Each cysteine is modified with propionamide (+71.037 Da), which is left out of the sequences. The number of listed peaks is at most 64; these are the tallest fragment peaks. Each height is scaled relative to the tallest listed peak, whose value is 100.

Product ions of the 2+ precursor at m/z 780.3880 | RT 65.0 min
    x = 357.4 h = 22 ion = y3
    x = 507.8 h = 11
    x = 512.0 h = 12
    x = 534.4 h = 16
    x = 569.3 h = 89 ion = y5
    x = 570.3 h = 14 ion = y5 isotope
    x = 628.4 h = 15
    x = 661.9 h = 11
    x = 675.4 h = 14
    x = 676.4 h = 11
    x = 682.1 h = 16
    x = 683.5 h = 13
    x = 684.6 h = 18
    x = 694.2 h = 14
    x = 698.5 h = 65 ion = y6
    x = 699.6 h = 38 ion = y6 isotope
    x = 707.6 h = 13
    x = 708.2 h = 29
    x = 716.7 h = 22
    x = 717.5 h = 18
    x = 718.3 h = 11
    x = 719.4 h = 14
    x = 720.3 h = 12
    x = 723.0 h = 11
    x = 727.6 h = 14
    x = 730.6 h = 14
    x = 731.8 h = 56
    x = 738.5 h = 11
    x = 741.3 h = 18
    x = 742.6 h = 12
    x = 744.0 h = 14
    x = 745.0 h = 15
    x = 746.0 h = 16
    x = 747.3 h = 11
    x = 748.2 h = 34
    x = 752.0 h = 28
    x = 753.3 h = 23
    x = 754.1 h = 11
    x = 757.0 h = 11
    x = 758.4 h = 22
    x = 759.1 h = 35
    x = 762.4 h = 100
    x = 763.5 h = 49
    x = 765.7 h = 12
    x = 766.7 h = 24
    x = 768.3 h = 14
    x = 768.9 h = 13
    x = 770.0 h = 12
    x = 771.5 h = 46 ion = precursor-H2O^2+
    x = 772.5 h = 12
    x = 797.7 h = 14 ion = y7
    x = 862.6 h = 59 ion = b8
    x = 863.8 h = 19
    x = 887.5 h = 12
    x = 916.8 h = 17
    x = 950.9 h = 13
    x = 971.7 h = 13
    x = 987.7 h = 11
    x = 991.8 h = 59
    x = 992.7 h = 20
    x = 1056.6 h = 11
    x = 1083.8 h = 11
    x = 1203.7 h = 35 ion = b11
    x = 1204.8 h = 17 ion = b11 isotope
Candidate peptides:
- RYLGDASVEPDPLQ	0.75
- anything else	0.25

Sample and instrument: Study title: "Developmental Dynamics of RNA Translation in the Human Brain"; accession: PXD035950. The sample comes from Homo sapiens. Conditions of this sample: material: neurons. Enzyme: trypsin. The measurements used LTQ Orbitrap Velos as the mass spectrometer and CID for fragmentation. Fragment tolerance: 0.5 m/z.